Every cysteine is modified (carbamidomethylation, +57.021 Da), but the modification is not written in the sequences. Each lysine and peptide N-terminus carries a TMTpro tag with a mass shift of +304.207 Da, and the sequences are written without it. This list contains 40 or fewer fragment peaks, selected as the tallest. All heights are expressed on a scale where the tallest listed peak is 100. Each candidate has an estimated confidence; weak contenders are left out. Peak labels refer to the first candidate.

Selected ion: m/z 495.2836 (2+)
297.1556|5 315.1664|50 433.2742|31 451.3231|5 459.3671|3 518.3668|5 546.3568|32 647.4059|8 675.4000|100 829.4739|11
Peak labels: 315.1664 y4, 433.2742 b1, 546.3568 b2, 675.4000 b3, 829.4739 b5, 297.1556 y4-H2O, 518.3668 a2, 647.4059 a3
Proposed peptide: QLEPGAA - 98%
Share of listed intensity explained: 97%
From protein: Vacuolar ATPase assembly protein VMA22 (VMA22, Q96NT0)
Protein's organism: Homo sapiens
Neutral mass: 988.553 Da

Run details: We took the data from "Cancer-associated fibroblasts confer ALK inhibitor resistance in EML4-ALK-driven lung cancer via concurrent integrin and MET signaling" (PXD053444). The specimen is from Homo sapiens. Recorded for this sample: run type: fraction series; extract: whole proteome (no phospho-enrichment); tmt channels: vehicle (DMSO) or ALK inhibitor (AL1), monoculture or coculture with fibroblasts, 4 replicates each; fraction: 05. Protease: trypsin. Measurements were performed with Q Exactive as the instrument.